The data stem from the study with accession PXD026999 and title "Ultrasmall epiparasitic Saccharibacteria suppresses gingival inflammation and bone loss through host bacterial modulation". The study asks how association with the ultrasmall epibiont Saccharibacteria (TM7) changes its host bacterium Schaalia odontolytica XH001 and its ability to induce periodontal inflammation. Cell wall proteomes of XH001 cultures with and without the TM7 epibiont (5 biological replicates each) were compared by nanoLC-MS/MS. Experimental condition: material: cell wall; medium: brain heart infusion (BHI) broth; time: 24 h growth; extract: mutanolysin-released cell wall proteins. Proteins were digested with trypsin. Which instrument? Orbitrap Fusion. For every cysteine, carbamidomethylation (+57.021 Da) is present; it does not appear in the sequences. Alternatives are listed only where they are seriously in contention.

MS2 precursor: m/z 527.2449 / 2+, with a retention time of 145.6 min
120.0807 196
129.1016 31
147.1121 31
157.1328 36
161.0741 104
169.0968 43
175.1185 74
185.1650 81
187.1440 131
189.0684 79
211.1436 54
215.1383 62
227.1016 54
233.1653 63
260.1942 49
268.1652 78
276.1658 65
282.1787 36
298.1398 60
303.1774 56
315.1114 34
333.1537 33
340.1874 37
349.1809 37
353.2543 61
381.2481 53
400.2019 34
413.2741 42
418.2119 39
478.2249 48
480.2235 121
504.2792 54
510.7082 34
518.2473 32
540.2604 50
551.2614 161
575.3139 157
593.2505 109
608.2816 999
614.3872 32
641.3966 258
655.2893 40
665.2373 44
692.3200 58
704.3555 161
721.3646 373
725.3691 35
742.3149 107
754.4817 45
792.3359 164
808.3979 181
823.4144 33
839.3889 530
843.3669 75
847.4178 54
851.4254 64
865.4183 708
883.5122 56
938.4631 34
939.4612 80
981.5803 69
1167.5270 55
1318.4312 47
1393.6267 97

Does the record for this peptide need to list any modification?
Modifications to report: none.

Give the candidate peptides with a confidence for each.
GMGSLGAMSSR
Probability correct: 99%

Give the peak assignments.
161.0741 a2, 175.1185 y1, 189.0684 b2, 315.1114 b4-H2O, 349.1809 y3, 480.2235 y4, 551.2614 y5, 608.2816 y6, 721.3646 y7, 792.3359 b9, 808.3979 y8, 865.4183 y9

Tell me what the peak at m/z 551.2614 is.
The ion y5 gives the peak at m/z 551.2614; it corresponds to the last 5 residues (AMSSR), charge 1+.

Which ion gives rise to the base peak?
For m/z 608.2816, the assignment is y6: the last 6 residues (GAMSSR), charge 1+.

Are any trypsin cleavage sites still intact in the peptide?
None.

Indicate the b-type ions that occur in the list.
b2 and b9.